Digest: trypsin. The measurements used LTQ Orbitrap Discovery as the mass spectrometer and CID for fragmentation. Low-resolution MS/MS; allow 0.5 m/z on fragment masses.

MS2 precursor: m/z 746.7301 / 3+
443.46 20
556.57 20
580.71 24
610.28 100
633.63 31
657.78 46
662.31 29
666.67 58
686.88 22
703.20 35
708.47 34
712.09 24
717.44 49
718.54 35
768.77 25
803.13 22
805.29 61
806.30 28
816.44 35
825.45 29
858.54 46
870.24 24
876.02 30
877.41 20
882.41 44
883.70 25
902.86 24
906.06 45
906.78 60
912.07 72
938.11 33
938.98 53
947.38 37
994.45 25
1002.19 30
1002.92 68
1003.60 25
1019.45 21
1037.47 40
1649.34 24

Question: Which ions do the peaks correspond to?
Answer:
610.28 b12(2+)
657.78 b13-H2O(2+)
666.67 b13(2+)
703.20 b8
708.47 b14-H2O(2+)
712.09 y12(2+)
717.44 b14(2+)
768.77 y13(2+)
803.13 y14-H2O(2+)
805.29 y7
806.30 y7 iso1
816.44 b9
825.45 b16(2+)
882.41 b17(2+)
902.86 y16-H2O(2+)
912.07 y16(2+)
938.98 b18(2+)
947.38 y17(2+)
994.45 b19-NH3(2+) or b19-H2O(2+)
1002.92 b19(2+)
1019.45 y9
1037.47 b20-H2O(2+)

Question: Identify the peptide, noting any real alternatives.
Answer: SGSLAAESIFKQLTSENLQSK
Probability: 0.99